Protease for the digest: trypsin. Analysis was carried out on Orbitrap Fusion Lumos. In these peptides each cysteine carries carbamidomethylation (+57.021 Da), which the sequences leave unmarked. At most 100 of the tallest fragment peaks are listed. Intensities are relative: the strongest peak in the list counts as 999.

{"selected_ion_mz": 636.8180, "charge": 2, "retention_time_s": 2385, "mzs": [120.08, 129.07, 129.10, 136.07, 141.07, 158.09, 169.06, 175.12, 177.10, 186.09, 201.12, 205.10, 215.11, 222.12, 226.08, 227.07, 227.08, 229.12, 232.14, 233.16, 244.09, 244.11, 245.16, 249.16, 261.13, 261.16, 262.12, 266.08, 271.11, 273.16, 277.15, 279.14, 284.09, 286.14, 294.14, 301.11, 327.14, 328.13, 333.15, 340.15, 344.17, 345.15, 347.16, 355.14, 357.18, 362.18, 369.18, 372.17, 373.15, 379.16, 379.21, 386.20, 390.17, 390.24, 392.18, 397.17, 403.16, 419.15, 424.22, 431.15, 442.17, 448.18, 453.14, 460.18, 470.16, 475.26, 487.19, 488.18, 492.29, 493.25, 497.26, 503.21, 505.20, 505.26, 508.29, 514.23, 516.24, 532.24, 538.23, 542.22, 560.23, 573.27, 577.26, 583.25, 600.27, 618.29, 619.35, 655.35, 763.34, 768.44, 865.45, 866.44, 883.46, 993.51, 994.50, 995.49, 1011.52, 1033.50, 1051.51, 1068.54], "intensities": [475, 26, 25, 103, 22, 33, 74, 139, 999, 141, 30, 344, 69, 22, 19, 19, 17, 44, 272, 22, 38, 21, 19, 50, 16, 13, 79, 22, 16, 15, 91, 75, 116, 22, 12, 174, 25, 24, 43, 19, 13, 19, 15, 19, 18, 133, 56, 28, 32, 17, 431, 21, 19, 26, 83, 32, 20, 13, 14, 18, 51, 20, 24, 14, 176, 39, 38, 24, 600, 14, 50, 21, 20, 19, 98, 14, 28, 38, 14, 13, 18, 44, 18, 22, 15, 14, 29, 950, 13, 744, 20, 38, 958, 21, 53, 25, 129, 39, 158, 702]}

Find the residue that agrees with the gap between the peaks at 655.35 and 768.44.
The gap is 113.09, which matches leucine or isoleucine (L/I), residue mass 113.08.

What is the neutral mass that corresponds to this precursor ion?
With 1.00728 as the proton mass, (m/z − 1.00728) × 2 = 1271.621 Da.

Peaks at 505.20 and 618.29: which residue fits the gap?
They sit 113.09 apart, and that matches leucine or isoleucine (L/I) (residue mass 113.08).

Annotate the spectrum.
* 120.08 = imm(F)
* 136.07 = imm(Y)
* 158.09 = y1-NH3
* 175.12 = y1
* 177.10 = a2
* 186.09 = GQ internal
* 201.12 = DL-CO internal
* 205.10 = b2
* 215.11 = y2-NH3
* 229.12 = DL internal
* 232.14 = y2
* 233.16 = LF-CO internal
* 244.09 = QD internal
* 244.11 = b3-H2O
* 249.16 = LY-CO internal
* 261.16 = LF internal
* 262.12 = b3
* 277.15 = LY internal
* 301.11 = GQD internal
* 333.15 = FGQ internal
* 357.18 = QDL internal
* 362.18 = y3-NH3
* 372.17 = b4-H2O
* 373.15 = b4-NH3
* 379.21 = y3
* 390.17 = b4
* 390.24 = LYL internal
* 392.18 = DLY internal
* 424.22 = YLF internal
* 448.18 = FGQD internal
* 475.26 = y4-NH3
* 487.19 = b5-H2O
* 488.18 = b5-NH3
* 492.29 = y4
* 497.26 = y8-H2O 2+
* 505.20 = b5
* 505.26 = DLYL internal
* 600.27 = b6-H2O
* 618.29 = b6
* 655.35 = y5
* 763.34 = b7-H2O
* 768.44 = y6
* 865.45 = y7-H2O
* 866.44 = y7-NH3
* 883.46 = y7
* 993.51 = y8-H2O
* 994.50 = y8-NH3
* 1011.52 = y8
* 1051.51 = y9-NH3
* 1068.54 = y9

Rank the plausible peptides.
GFGQDLYLFGR [near certain]

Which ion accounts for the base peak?
m/z 177.10 is labelled a2, which refers to the first 2 residues (GF), charge 1+, minus CO.

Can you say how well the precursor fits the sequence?
Theoretical m/z = 636.8222, thus error = -6.6 ppm.

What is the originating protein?
ABC transporter related (Fjoh_2622, A5FGL8), residues 235 to 245.

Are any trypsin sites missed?
There are none.